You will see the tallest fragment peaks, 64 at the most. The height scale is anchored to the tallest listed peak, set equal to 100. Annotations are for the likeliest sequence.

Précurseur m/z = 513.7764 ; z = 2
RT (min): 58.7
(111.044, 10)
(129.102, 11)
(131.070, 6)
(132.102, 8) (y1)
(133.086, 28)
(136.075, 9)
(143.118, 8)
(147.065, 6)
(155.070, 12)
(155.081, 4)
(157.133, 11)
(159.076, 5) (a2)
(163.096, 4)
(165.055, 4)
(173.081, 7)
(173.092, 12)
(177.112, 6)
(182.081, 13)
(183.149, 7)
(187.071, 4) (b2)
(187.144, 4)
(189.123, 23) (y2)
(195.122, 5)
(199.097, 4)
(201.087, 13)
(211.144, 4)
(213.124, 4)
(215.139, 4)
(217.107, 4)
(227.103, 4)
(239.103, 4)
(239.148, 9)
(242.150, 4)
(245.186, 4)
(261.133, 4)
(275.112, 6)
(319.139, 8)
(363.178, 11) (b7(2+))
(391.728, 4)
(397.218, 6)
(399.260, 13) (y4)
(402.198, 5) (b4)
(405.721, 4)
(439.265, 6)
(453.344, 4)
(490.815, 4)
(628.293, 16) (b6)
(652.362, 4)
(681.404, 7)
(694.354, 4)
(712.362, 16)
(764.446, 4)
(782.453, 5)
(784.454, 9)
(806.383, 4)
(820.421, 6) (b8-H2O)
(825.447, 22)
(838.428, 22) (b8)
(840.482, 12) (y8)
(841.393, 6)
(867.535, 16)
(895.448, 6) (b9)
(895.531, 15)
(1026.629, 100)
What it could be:
1. GEKSPEPLGL | confident
Modifications: none | Precursor mass error: -1.0 ppm | Bonds covered: 6 of 9 | Species: Homo sapiens | Observed mass: 1025.538 Da

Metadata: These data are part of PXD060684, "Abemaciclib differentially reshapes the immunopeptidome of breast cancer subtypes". The sample was sourced from Homo sapiens. Recorded for this sample: strain: CAMA-1; material: cell line; health: breast adenocarcinoma (HR+); treatment: abemaciclib. Protease treatment was omitted before the peptides were measured. Instrument = LTQ FT.